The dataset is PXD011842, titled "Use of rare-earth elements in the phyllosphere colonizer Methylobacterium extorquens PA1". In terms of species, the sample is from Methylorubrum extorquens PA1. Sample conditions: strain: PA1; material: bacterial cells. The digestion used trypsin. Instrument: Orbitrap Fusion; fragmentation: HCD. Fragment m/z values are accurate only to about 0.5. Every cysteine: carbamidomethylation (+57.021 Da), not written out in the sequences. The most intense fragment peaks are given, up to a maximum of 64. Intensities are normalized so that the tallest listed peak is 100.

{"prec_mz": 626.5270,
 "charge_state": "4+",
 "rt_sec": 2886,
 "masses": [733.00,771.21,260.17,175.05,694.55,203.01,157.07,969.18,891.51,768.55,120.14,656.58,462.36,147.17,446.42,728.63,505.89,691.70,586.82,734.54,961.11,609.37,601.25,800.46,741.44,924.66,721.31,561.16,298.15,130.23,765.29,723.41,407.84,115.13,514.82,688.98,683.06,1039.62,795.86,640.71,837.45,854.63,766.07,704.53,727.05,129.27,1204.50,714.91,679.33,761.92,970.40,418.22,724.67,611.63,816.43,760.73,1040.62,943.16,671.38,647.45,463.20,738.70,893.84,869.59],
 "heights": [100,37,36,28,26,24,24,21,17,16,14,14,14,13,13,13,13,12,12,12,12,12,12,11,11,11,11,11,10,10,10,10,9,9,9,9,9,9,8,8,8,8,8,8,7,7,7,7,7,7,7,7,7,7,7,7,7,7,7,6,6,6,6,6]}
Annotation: no assignments
Putative peptide: no confident match